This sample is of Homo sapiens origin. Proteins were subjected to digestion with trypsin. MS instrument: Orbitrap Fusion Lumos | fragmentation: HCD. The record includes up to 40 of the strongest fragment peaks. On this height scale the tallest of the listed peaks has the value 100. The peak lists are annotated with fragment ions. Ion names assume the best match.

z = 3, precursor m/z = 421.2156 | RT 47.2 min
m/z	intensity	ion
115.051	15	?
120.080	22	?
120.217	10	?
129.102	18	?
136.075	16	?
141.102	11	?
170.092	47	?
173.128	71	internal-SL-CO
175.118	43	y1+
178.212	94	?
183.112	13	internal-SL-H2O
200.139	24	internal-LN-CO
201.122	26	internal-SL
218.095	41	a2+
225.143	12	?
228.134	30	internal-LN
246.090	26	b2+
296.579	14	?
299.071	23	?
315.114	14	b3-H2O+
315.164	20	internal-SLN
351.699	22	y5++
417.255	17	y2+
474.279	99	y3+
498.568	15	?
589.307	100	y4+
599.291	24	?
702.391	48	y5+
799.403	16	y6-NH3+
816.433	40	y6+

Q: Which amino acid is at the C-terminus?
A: The residue is arginine (R).

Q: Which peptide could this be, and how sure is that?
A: NMSLNIDGK(gg)R
Posterior probability: 99%

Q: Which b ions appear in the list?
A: b2.

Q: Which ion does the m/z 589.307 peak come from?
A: Ion: y4+. m/z: 589.307. Corresponds to the last 4 residues (DGKR), charge 1+.